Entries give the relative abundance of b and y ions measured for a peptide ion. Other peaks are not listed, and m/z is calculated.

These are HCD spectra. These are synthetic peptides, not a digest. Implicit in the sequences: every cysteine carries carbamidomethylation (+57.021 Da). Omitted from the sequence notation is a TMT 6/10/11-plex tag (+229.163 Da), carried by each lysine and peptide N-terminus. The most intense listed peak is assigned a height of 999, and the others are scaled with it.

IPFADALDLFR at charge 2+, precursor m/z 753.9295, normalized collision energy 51
175.119 (I=999) y1
322.187 (I=180) y2
343.254 (I=509) b1
435.271 (I=599) y3
440.307 (I=30) b2
550.298 (I=50) y4
587.375 (I=90) b3
658.413 (I=50) b4
663.382 (I=20) y5
734.420 (I=170) y6
773.440 (I=190) b5
844.477 (I=40) b6
849.446 (I=20) y7
920.484 (I=20) y8
1067.552 (I=10) y9
1164.605 (I=20) y10

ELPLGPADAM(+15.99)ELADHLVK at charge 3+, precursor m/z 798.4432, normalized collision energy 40
359.213 (I=529) b1
363.247 (I=100) y4^2+
376.276 (I=999) y1
420.761 (I=20) y5^2+
456.279 (I=50) y6^2+
472.297 (I=589) b2
475.344 (I=759) y2
512.821 (I=30) y7^2+
569.350 (I=120) b3
577.343 (I=40) y8^2+
588.428 (I=460) y3
682.434 (I=470) b4
725.487 (I=300) y4
739.455 (I=589) b5
840.514 (I=160) y5
907.545 (I=90) b7
911.551 (I=220) y6
1022.572 (I=210) b8
1024.635 (I=90) y7
1093.609 (I=140) b9
1153.678 (I=50) y8

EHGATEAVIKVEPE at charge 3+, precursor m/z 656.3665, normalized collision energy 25
148.060 (I=40) y1
245.113 (I=999) y2
312.669 (I=20) b4^2+
363.193 (I=40) b5^2+
374.156 (I=60) y3
427.714 (I=160) b6^2+
463.232 (I=659) b7^2+
472.287 (I=20) y6^2+
473.224 (I=30) y4
496.272 (I=10) b2
512.767 (I=569) b8^2+
569.309 (I=180) b9^2+
624.330 (I=20) b4
747.938 (I=270) b10^2+
797.472 (I=240) b11^2+
830.482 (I=80) y5
854.421 (I=10) b6
861.993 (I=839) b12^2+
925.458 (I=20) b7
943.566 (I=70) y6
1024.526 (I=30) b8
1042.635 (I=20) y7

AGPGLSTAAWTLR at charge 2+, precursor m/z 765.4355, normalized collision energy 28
175.119 (I=679) y1
288.203 (I=90) y2
301.207 (I=999) b1
358.229 (I=729) b2
389.251 (I=70) y3
455.282 (I=40) b3
512.303 (I=100) b4
575.330 (I=150) y4
586.825 (I=20) y11^2+
615.336 (I=50) y12^2+
625.387 (I=200) b5
646.367 (I=60) y5
712.419 (I=110) b6
717.404 (I=80) y6
813.467 (I=80) b7
818.452 (I=80) y7
884.504 (I=120) b8
905.484 (I=190) y8
955.541 (I=280) b9
1018.568 (I=40) y9
1075.589 (I=40) y10
1141.620 (I=90) b10
1172.642 (I=240) y11
1229.664 (I=350) y12
1242.668 (I=80) b11
1355.752 (I=80) b12

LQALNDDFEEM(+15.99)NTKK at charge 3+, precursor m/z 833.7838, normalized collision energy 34
343.254 (I=999) b1
367.270 (I=300) y2^2+
376.276 (I=849) y1
417.794 (I=200) y3^2+
471.313 (I=899) b2
474.816 (I=300) y4^2+
542.350 (I=799) b3
548.333 (I=150) y5^2+
612.855 (I=150) y6^2+
655.434 (I=599) b4
733.534 (I=250) y2
750.910 (I=250) y8^2+
769.477 (I=350) b5
808.424 (I=150) y9^2+
865.937 (I=100) y10^2+
884.504 (I=549) b6
922.959 (I=50) y11^2+
948.624 (I=150) y4
979.501 (I=100) y12^2+
999.531 (I=649) b7
1015.019 (I=100) y13^2+
1062.538 (I=100) b14^2+
1146.599 (I=100) b8
1275.642 (I=150) b9
1404.684 (I=100) b10

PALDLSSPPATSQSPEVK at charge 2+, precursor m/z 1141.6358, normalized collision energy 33
327.223 (I=10) b1
376.276 (I=599) y1
398.260 (I=300) b2
475.344 (I=280) y2
511.344 (I=260) b3
604.387 (I=10) y3
626.371 (I=999) b4
636.854 (I=10) y10^2+
685.380 (I=320) y11^2+
701.440 (I=659) y4
739.455 (I=340) b5
788.472 (I=260) y5
826.487 (I=450) b6
913.519 (I=719) b7
916.530 (I=60) y6
1003.562 (I=120) y7
1010.572 (I=30) b8
1104.610 (I=80) y8
1175.647 (I=30) y9
1178.662 (I=60) b10
1272.700 (I=100) y10
1279.710 (I=40) b11
1366.742 (I=20) b12
1369.752 (I=460) y11
1456.785 (I=90) y12
1494.800 (I=30) b13
1543.817 (I=70) y13
1581.832 (I=40) b14
1656.901 (I=60) y14
1771.927 (I=20) y15
1906.996 (I=10) b17

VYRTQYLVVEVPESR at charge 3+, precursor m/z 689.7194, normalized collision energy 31
175.119 (I=200) y1
262.151 (I=899) y2
488.246 (I=200) y4
520.790 (I=100) b6^2+
577.332 (I=200) b7^2+
587.315 (I=300) y5
626.866 (I=400) b8^2+
676.400 (I=300) b9^2+
716.357 (I=200) y6
740.922 (I=999) b10^2+
790.456 (I=599) b11^2+
815.426 (I=300) y7
903.504 (I=599) b13^2+
914.494 (I=200) y8

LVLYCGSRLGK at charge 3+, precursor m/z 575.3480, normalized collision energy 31
343.254 (I=500) b1
376.276 (I=180) y1
395.261 (I=50) y5^2+
423.772 (I=110) y6^2+
433.297 (I=679) y2
442.323 (I=390) b2
546.381 (I=599) y3
555.407 (I=490) b3
585.319 (I=130) y8^2+
589.831 (I=470) b8^2+
641.861 (I=589) y9^2+
646.373 (I=80) b9^2+
691.395 (I=999) y10^2+
718.470 (I=390) b4
878.501 (I=140) b5
935.522 (I=90) b6
1006.567 (I=60) y7
1022.554 (I=70) b7

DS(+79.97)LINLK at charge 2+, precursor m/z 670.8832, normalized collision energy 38
345.197 (I=659) b1
376.276 (I=999) y1
489.360 (I=300) y2
512.195 (I=70) b2
603.403 (I=490) y3
716.487 (I=240) y4
829.571 (I=120) y5

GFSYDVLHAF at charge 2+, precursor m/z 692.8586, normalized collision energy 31
166.086 (I=20) y1
237.123 (I=30) y2
287.192 (I=10) b1
374.182 (I=500) y3
434.260 (I=30) b2
487.266 (I=60) y4
521.292 (I=40) b3
574.801 (I=919) b8^2+
586.335 (I=50) y5
610.319 (I=470) b9^2+
799.382 (I=559) b5
898.451 (I=599) b6
1011.535 (I=999) b7

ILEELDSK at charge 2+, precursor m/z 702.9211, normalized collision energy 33
343.254 (I=649) b1
376.276 (I=130) y1
456.338 (I=290) b2
463.308 (I=999) y2
578.335 (I=180) y3
585.381 (I=240) b3
691.419 (I=210) y4
714.424 (I=260) b4
820.461 (I=170) y5
827.508 (I=90) b5
942.535 (I=360) b6
949.504 (I=140) y6
1029.567 (I=30) b7
1062.588 (I=270) y7

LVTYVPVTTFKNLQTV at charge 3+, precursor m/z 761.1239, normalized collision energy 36
118.086 (I=55) y1
219.134 (I=121) y2
343.254 (I=176) b1
442.323 (I=176) b2
543.370 (I=329) b3
706.434 (I=768) b4
805.502 (I=999) b5
854.526 (I=198) b11^2+
911.548 (I=198) b12^2+
931.577 (I=77) y6
968.090 (I=44) b13^2+
1001.623 (I=66) b7
1032.119 (I=55) b14^2+
1078.646 (I=55) y7
1102.671 (I=44) b8
1179.693 (I=66) y8
1280.741 (I=66) y9
1476.862 (I=44) y11